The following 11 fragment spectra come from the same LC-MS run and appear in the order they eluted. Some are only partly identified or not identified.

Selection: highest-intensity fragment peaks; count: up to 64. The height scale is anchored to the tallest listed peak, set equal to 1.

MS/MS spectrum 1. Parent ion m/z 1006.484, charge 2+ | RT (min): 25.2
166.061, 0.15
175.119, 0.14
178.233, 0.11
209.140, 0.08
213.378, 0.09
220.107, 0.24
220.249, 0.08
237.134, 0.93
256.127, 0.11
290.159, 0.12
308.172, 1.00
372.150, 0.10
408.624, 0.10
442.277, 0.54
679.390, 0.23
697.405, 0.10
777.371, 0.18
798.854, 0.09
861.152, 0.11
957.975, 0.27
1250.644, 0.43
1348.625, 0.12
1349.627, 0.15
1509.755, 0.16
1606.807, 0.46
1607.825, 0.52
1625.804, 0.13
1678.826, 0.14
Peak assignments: y1 (175.12), a2 (209.14), b2 (237.13), internal APS (256.13), b3-H2O (290.16), b3 (308.17), y4 (442.28), y7-H3PO4 (679.39), y7 (777.37), y13-H3PO4 (1250.64), y13 (1348.63), y13 M+1 (1349.63), y16-H3PO4 (1509.76), y17-H3PO4 (1606.81)
Leading candidate: VHAPSATPSTSAQPAS(ph)PVAR
Probability: 90%

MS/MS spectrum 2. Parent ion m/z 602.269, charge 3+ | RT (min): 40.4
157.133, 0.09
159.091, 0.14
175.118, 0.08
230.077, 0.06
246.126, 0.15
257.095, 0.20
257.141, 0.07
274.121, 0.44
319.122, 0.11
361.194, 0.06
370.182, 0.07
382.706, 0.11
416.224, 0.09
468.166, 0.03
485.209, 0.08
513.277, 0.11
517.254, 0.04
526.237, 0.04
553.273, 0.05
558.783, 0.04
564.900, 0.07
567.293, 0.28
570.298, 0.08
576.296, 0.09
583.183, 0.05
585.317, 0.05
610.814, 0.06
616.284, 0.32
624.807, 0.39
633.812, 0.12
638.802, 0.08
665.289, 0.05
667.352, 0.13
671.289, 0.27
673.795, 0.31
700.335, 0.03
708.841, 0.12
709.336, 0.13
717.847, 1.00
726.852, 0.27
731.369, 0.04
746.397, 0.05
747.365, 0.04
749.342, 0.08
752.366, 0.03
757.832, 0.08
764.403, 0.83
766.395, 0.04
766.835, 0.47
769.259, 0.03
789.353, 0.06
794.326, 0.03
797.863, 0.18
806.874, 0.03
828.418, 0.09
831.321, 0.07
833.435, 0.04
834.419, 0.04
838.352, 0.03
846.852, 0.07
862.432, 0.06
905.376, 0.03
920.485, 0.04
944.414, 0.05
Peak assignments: imm(W) (159.09), y1 (175.12), a2 (246.13), y5²⁺ (257.14), b2 (274.12), y8²⁺ (382.71), y4 (416.22), y5 (513.28), y6-NH3 (553.27), y12-H3PO4²⁺ (567.29), y6 (570.30), y12²⁺ (616.28), y7 (667.35), y8-H2O (746.40), y14-NH3²⁺ (757.83), y8 (764.40)
Leading candidate: LC(cam)WNGSRS(ph)PPGPPGSR
Probability: 80%
Runners-up: LC(cam)WNGS(ph)RSPPGPPGSR [15%]

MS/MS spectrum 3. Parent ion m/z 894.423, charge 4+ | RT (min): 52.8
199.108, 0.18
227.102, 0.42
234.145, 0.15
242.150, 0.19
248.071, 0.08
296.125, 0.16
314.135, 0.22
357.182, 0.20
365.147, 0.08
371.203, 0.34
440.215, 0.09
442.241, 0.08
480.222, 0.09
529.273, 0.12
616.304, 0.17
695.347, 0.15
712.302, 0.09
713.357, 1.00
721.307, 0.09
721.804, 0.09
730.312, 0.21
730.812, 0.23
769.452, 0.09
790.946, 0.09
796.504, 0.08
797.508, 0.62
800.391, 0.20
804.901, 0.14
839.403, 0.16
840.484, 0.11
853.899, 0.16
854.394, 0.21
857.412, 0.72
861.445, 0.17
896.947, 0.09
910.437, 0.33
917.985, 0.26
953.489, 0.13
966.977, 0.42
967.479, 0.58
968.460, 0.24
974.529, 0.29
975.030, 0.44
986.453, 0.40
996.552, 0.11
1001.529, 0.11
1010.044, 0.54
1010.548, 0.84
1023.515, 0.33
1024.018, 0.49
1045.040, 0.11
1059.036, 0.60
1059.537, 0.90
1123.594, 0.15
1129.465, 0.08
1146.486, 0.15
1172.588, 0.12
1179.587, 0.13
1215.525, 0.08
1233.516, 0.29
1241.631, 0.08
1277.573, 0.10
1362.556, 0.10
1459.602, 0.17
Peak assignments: y2 (234.15), b2 (242.15), internal PES-H2O (296.13), internal PES (314.14), y7²⁺ (357.18), y3 (371.20), b4-H3PO4 (440.22), y4 (442.24), internal PSSAH (480.22), y5 (529.27), y6 (616.30), y7-H2O (695.35), y7 (713.36), y14-H2O²⁺ (721.31), y14-H2O²⁺ M+1 (721.80), y14²⁺ (730.31), y14²⁺ M+1 (730.81), y8 (800.39), y9-H2O (839.40), y9 (857.41), y10 (986.45), y11-NH3 (1129.47), y11 (1146.49), y12 (1233.52), y13 (1362.56), y14 (1459.60)
Leading candidate: LQES(ph)PKLSQANGTRDIILAPESC(cam)EGSPSSAHSK
Probability: 80%
Runners-up: LQESPKLS(ph)QANGTRDIILAPESC(cam)EGSPSSAHSK [10%]; something unlisted [10%]

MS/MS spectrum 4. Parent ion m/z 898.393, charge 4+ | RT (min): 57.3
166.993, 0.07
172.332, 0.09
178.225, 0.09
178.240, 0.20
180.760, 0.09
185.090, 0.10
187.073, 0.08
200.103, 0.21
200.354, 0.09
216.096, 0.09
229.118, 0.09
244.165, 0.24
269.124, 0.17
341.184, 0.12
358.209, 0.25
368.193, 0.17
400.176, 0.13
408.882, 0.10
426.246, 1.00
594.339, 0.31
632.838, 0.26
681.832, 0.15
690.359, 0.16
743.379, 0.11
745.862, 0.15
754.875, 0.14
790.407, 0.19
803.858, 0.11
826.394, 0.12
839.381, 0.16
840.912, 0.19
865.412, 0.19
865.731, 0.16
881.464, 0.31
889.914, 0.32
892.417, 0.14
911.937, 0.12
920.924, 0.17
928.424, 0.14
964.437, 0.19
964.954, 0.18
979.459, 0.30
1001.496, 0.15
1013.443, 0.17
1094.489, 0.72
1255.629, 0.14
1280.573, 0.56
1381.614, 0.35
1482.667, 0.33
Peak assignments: b2 (200.10), b3-H2O (269.12), b4-H2O (368.19), y4 (426.25), y13-H3PO4²⁺ (632.84), y13²⁺ (681.83), y14-H3PO4²⁺ (690.36), y15-H3PO4²⁺ (754.88), b7 (790.41), y15²⁺ (803.86), y16²⁺ (839.38), y17-H3PO4²⁺ (840.91), y17²⁺ (889.91), y18-H3PO4²⁺ (920.92), y19-H3PO4²⁺ (964.44), y19²⁺ (1013.44)
Leading candidate: AQSVLYQSDLDESESC(cam)TAEDGATSRPLSS(ph)PPGR
Probability: 55%
Runners-up: AQSVLYQSDLDESESC(cam)TAEDGATSRPLS(ph)SPPGR [15%]; AQSVLYQSDLDESESC(cam)TAEDGATS(ph)RPLSSPPGR [10%]; AQSVLYQSDLDESESC(cam)TAEDGAT(ph)SRPLSSPPGR [5%]

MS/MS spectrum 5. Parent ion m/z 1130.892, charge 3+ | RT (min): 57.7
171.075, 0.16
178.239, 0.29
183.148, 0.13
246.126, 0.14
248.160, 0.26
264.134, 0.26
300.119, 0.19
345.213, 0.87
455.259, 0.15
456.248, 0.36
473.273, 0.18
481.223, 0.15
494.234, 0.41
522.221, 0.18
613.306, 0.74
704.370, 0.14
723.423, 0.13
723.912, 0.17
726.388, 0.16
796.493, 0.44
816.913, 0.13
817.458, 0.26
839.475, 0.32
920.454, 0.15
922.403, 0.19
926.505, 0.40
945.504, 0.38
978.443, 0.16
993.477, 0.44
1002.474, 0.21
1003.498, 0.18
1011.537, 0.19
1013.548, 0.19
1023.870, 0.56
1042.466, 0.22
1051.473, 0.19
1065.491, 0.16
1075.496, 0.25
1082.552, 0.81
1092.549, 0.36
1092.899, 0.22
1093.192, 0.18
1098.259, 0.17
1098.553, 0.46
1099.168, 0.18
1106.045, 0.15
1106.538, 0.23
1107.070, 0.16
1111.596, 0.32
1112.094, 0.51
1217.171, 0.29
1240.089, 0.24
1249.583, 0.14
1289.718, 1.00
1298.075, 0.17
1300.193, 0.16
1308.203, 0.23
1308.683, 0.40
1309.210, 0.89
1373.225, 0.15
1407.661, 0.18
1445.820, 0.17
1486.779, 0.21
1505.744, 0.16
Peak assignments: y2 (248.16), y3 (345.21), y4-H2O (455.26), y4-NH3 (456.25), y4 (473.27), internal PPGGGQ (494.23), b7 (613.31), b8 (726.39), y7 (796.49), b9 (839.48), b10 (926.51), b20-H2O²⁺ (978.44), b21-H3PO4²⁺ (1002.47), b11 (1013.55), b21-H2O²⁺ (1042.47), b21²⁺ (1051.47), b12-H3PO4 (1082.55), y13 (1289.72), b27²⁺ (1298.08)
Leading candidate: RGAAAADLLSSS(ph)PESQHGGTQPPGGGQPLLQPTK
Probability: 80%
Runners-up: RGAAAADLLSS(ph)SPESQHGGTQPPGGGQPLLQPTK [10%]; something unlisted [10%]

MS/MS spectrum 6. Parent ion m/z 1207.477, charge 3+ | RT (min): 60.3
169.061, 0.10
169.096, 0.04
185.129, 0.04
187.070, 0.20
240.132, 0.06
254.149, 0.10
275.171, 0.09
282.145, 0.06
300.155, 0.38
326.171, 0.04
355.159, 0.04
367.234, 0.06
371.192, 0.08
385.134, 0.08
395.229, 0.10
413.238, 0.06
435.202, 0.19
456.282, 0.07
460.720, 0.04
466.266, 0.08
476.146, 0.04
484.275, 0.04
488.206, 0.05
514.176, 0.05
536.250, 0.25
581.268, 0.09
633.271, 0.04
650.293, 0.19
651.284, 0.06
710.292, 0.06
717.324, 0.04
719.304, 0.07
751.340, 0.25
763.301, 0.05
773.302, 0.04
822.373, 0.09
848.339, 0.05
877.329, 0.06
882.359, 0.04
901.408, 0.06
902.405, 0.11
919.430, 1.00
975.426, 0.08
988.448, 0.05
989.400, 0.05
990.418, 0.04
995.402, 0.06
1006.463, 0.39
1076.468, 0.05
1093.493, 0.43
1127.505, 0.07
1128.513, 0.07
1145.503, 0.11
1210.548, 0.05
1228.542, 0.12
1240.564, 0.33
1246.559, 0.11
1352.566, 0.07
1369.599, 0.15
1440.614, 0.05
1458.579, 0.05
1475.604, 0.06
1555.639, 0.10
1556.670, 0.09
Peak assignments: b2-H2O (169.06), internal PA (169.10), internal LA (185.13), b2 (187.07), y3 (275.17), b3-H2O (282.15), b3 (300.16), b4-H2O (395.23), b4 (413.24), y4 (435.20), a5 (456.28), b5-H2O (466.27), internal ADC(cam)E (476.15), b5 (484.28), y5 (536.25), y6-NH3 (633.27), y6 (650.29), y7 (751.34), y8 (822.37), y9-H2O (901.41), y9-NH3 (902.41), y9 (919.43), y19-H3PO4²⁺ (975.43), y10-H2O (988.45), y10 (1006.46), y11-NH3 (1076.47), y11 (1093.49), b10-H2O (1127.51), b10-H2O M+1 (1128.51), b10 (1145.50), b11-H2O (1228.54), y12 (1240.56), b11 (1246.56), y13-NH3 (1352.57), y13 (1369.60), b13-H3PO4 (1475.60)
Leading candidate: EGILADC(cam)EKETC(cam)S(ph)PVS(ph)EGEEFSSPATNTC(cam)GAK
Probability: 98%

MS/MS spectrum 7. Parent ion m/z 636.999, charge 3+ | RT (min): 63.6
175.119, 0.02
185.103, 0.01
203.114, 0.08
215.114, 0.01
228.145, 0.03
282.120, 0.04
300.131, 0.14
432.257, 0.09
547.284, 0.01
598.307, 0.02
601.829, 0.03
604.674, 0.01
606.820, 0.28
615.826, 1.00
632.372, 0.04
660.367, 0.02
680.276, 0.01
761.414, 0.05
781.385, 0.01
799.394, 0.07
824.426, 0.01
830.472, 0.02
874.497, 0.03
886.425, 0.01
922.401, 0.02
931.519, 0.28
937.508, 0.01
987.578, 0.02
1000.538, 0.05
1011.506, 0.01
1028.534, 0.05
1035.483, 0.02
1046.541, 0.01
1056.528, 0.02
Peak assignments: y5 (632.37), b5 (680.28), y6 (761.41), b7-H3PO4 (824.43), y7 (874.50), b7 (922.40), b8-H3PO4 (937.51), y8 (987.58), b8 (1035.48)
Leading candidate: KQS(ph)QQLELLESELRK
Probability: 90%

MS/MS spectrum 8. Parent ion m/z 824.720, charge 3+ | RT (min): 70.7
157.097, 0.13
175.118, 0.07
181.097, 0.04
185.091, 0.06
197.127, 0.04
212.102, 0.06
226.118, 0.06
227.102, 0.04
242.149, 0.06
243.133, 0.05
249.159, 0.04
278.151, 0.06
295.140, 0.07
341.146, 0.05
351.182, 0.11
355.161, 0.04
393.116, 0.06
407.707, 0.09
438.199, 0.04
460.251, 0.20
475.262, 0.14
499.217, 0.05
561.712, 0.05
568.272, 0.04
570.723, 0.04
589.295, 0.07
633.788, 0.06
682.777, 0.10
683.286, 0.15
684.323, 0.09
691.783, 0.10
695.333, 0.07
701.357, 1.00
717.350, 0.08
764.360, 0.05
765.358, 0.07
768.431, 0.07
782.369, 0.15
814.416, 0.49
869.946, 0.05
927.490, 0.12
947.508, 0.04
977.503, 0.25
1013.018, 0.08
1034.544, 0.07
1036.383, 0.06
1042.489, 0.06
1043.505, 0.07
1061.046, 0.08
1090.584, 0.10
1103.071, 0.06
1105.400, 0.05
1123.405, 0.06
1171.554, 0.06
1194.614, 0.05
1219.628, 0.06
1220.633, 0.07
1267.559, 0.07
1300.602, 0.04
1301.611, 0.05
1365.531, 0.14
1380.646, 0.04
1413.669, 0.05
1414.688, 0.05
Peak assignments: y1 (175.12), y6²⁺ (351.18), y4 (475.26), b10-H2O²⁺ (561.71), b10²⁺ (570.72), b12-H2O²⁺ (682.78), y6-NH3 (684.32), b12²⁺ (691.78), y6 (701.36), y8 (977.50), y9 (1090.58), b10-NH3 (1123.41), y10 (1219.63), y10 M+1 (1220.63), b12-NH3 (1365.53)
Leading candidate: QNS(ph)ATERADSIEIYIPEAQTR
Probability: 55%
Runners-up: QNSAT(ph)ERADSIEIYIPEAQTR [20%]; QNSATERADS(ph)IEIYIPEAQTR [10%]

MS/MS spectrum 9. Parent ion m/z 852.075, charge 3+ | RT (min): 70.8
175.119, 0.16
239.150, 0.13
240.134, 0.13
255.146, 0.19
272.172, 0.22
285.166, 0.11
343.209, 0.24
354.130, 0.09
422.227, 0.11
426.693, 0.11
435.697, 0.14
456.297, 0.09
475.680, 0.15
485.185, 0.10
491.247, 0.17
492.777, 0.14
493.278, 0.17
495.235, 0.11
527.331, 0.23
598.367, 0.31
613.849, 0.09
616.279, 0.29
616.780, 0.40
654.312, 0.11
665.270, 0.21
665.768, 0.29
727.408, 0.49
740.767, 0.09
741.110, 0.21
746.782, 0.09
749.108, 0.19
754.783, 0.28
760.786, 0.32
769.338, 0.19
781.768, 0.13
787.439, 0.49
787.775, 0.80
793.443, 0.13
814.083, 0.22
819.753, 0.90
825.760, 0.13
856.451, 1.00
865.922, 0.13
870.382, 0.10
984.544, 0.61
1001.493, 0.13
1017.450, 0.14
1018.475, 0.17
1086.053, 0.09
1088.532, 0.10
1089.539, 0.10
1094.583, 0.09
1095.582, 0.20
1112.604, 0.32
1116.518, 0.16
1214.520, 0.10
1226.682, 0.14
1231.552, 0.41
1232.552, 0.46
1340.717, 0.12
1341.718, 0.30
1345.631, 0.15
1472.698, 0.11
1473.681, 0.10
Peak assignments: y1 (175.12), y2-NH3 (255.15), y2 (272.17), b2 (285.17), y3 (343.21), b3 (422.23), b7-H3PO4²⁺ (435.70), y4 (456.30), b7-H2O²⁺ (475.68), b4-H3PO4 (491.25), y9²⁺ (492.78), y9²⁺ M+1 (493.28), y5 (527.33), y6 (598.37), b10-H3PO4²⁺ (616.28), b10-H3PO4²⁺ M+1 (616.78), b5-H3PO4 (654.31), b10²⁺ (665.27), b10²⁺ M+1 (665.77), y7 (727.41), b6-H3PO4 (769.34), y8 (856.45), b7-H3PO4 (870.38), y9 (984.54), b8-H3PO4 (1017.45), y10-NH3 (1095.58), y10 (1112.60), b9-H3PO4 (1116.52), b10-H3PO4 (1231.55), b10-H3PO4 M+1 (1232.55), y12 (1340.72), b12-H3PO4 (1472.70)
Leading candidate: RQHS(ph)YDTFVDLQKEEAALAPR
Probability: 98%

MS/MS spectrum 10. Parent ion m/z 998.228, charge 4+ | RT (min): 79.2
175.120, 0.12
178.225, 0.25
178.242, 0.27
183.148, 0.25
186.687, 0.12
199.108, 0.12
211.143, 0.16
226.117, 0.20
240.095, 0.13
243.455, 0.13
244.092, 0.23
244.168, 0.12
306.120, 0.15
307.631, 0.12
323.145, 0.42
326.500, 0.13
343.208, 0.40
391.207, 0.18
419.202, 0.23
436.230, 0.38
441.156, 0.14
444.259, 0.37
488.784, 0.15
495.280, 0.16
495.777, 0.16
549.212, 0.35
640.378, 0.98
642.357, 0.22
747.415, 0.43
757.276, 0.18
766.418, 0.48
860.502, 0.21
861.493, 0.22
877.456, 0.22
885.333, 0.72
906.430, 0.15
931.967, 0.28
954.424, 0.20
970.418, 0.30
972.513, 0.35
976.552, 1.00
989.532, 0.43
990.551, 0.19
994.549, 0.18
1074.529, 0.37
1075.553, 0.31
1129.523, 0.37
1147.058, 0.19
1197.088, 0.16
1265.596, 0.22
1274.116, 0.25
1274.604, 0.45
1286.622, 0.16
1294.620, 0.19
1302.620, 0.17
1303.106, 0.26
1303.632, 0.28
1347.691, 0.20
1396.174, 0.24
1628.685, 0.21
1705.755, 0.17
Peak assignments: y1 (175.12), internal LP-CO (183.15), internal PT (199.11), internal LP (211.14), internal DQ (244.09), b3-NH3 (306.12), b3 (323.15), y3 (343.21), b4-NH3 (419.20), b4 (436.23), y4 (444.26), y10-H3PO4²⁺ (488.78), b9²⁺ (495.28), b9²⁺ M+1 (495.78), y6 (640.38), b7 (747.42), y8-H3PO4 (766.42), b8 (860.50), b9-NH3 (972.51), y10-H3PO4 (976.55), b9 (989.53), y10 (1074.53), y23-H3PO4²⁺ (1197.09), y25-H3PO4²⁺ (1274.12), y26-H3PO4²⁺ (1302.62), y13-H3PO4 (1347.69)
Leading candidate: QGHLPTILELGEGPGTGEEAREGTDQQDPIGS(ph)PVTPAR
Probability: 90%

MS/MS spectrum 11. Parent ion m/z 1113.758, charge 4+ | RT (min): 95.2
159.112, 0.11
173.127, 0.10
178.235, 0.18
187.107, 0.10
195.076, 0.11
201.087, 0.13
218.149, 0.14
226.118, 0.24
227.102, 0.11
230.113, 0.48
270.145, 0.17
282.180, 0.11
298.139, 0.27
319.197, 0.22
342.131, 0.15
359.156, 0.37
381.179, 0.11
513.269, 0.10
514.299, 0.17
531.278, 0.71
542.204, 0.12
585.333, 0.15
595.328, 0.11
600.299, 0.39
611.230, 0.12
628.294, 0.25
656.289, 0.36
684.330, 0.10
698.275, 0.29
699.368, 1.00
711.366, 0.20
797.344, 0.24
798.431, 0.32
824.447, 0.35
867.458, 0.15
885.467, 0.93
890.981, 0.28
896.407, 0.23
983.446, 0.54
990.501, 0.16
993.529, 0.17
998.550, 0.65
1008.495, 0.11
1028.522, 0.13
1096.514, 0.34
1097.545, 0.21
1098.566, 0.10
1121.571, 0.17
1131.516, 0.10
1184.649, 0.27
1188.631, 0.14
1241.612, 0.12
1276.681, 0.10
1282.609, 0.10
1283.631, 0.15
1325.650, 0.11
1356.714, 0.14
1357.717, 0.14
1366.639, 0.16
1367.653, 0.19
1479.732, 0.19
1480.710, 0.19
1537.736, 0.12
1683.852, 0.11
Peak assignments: internal SV-CO (159.11), internal SV (187.11), internal AE (201.09), y2 (218.15), internal PQ (226.12), internal EP (227.10), b2 (230.11), internal EPA (298.14), y3 (319.20), b3-NH3 (342.13), b3 (359.16), y5-H2O (513.27), y5 (531.28), y6-H3PO4 (600.30), a6 (628.29), b6 (656.29), y6 (698.28), y7-H3PO4 (699.37), internal PQKDEL (711.37), y7 (797.34), y8-H3PO4 (798.43), y9-H3PO4 (885.47), y8 (896.41), y9 (983.45), y10-H3PO4 (998.55), y10 (1096.51), b20²⁺ (1131.52), y12-H3PO4 (1184.65), b12 (1366.64), b12 M+1 (1367.65), b13 (1479.73)
Leading candidate: TQEPAEPQKDELLGFTDQSFS(ph)PEDAESLSVLSVVS(ph)PDTAK
Probability: 55%
Runners-up: TQEPAEPQKDELLGFTDQS(ph)FSPEDAESLSVLSVVS(ph)PDTAK [10%]; TQEPAEPQKDELLGFTDQSFSPEDAES(ph)LSVLSVVS(ph)PDTAK [10%]; TQEPAEPQKDELLGFT(ph)DQSFSPEDAESLSVLSVVS(ph)PDTAK [5%]

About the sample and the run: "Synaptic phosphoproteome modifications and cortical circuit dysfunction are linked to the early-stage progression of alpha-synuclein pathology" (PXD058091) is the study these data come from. Species: Mus musculus. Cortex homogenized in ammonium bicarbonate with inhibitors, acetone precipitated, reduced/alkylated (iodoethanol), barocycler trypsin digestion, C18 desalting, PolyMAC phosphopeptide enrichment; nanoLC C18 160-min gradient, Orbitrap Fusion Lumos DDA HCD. Sample conditions: strain: C57; material: sensorimotor cortex homogenate; treatment: alpha-synuclein preformed fibrils; time: 3 months post-injection; extract: phosphopeptide enrichment (PolyMAC). Protease used: trypsin. Peptides were fragmented with HCD and the spectra were recorded on Orbitrap Fusion Lumos.